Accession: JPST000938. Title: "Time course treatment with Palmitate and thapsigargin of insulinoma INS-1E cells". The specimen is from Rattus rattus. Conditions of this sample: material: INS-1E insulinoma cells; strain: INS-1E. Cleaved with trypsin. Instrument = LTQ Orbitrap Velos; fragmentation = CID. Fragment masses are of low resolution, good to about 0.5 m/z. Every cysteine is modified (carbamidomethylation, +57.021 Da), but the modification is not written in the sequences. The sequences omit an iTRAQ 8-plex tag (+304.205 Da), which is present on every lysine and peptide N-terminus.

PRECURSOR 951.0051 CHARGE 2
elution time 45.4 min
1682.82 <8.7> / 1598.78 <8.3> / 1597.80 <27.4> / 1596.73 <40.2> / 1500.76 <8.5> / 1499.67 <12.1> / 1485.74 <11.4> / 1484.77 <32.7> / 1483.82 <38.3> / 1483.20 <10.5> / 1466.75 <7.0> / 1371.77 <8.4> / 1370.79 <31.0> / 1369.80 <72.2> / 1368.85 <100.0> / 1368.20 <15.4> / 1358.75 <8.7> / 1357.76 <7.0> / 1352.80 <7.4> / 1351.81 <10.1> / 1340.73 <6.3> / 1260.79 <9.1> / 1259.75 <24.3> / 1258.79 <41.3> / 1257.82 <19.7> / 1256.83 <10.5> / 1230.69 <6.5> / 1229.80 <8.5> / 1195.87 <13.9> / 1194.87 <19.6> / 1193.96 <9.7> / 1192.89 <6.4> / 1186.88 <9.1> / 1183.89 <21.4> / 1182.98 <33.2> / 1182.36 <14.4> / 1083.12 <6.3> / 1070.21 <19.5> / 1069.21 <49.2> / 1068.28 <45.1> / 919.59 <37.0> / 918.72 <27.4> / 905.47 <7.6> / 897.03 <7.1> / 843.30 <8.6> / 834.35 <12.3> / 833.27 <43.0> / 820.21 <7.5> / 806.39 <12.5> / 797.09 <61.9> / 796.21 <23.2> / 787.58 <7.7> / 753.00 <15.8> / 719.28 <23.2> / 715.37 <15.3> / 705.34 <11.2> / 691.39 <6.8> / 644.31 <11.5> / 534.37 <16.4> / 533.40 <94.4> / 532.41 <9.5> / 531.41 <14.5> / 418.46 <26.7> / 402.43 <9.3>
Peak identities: [(402.43, "y3"), (418.46, "b1"), (531.41, "y4"), (533.40, "b2"), (534.37, "b2 iso1"), (644.31, "y5"), (691.39, "a4"), (715.37, "y6"), (719.28, "b4"), (833.27, "b5"), (834.35, "b5 iso1"), (1182.98, "y10"), (1183.89, "y10 iso1"), (1186.88, "b8"), (1257.82, "b9"), (1351.81, "y12-NH3"), (1368.85, "y12"), (1369.80, "y12 iso1"), (1466.75, "y13-NH3"), (1483.82, "y13"), (1484.77, "y13 iso1"), (1499.67, "b11"), (1500.76, "b11 iso1")]
First choice: LDGENPQQALEINR 0.99
Modified residues: only the fixed ones
Molecular formula: C73[13C]7H133N24[15N]O28
Monoisotopic mass: 1899.9957 Da
Error: -0.0 ppm
Bonds covered: 8 of 13
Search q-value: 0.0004
Protein match: Myosin XVB (Myo15b, D3ZUF0)
Location: 1547-1560
Measured neutral mass: 1899.996 Da